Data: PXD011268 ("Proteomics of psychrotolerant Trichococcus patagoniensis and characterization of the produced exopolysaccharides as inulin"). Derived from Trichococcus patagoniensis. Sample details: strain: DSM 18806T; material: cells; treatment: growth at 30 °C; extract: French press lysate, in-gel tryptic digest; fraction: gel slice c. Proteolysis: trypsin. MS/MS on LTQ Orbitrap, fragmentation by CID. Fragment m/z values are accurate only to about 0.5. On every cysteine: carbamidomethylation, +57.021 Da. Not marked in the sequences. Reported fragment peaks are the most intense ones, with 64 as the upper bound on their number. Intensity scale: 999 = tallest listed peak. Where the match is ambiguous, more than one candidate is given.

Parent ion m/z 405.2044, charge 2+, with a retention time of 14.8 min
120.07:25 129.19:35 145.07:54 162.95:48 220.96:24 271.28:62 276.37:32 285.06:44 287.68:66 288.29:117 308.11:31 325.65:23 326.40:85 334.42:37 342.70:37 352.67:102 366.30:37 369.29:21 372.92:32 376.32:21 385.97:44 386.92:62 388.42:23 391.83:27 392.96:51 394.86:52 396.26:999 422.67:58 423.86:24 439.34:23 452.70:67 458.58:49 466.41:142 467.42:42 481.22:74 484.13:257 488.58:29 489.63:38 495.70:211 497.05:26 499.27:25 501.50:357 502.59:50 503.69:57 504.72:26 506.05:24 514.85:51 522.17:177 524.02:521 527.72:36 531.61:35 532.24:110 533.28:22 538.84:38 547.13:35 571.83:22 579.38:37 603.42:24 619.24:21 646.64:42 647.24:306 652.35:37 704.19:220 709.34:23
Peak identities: 162.95: y2, 288.29: b2, 352.67: b6^2, 396.26: precursor-H2O^2, 484.13: b4, 522.17: y5, 647.24: b5, 704.19: b6
Interpretation: MRPVYGS, 85%
Chemical formula: C35H56N10O10S
Explained intensity: 40%
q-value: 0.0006
From protein: V/A-type H+-transporting ATPase subunit C (C8U37_101252, A0A2T5IRG5)
Organism: Trichococcus patagoniensis
Neutral mass: 808.394 Da